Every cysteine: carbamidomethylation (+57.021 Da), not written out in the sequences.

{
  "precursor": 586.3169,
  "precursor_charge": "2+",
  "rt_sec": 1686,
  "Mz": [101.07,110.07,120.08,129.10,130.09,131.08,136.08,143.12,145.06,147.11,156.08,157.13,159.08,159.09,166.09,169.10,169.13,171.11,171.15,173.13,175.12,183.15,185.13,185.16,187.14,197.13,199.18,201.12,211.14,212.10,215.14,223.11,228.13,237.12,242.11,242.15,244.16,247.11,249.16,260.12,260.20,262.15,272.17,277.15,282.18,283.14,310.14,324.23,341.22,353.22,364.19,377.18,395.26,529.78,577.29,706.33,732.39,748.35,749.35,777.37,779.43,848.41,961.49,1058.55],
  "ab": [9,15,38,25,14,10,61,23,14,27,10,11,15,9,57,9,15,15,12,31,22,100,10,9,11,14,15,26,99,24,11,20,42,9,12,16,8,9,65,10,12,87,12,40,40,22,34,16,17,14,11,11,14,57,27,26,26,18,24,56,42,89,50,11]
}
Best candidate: LPLAAESLDSR
Estimated confidence: 0.99
Mods: none; Formula: C50H86N14O18; Calculated monoisotopic mass: 1170.6245 Da; Bonds covered: 9 of 10; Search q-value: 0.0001; Neutral mass: 1170.619 Da; Order not shown by the fragments: S7-L8
Identified fragments: 175.12 (y(1)), 262.15 (y(2)), 377.18 (y(3)), 577.29 (y(5)), 706.33 (y(6)), 777.37 (y(7)), 848.41 (y(8)), 961.49 (y(9)), 1058.55 (y(10)), 529.78 (y(10)++), 211.14 (b(2)), 324.23 (b(3)), 395.26 (b(4)), 183.15 (a(2)), 282.18 (internal-PLA), 353.22 (internal-PLAA)

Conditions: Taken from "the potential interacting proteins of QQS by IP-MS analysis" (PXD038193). The sample analysed here came from Arabidopsis thaliana. Experimental condition: material: anthers; time: flower stage 12-15; genotype: wild type; extract: anti-FLAG immunoprecipitation. The sample was digested using trypsin. Precursors were fragmented using HCD; instrument: LTQ.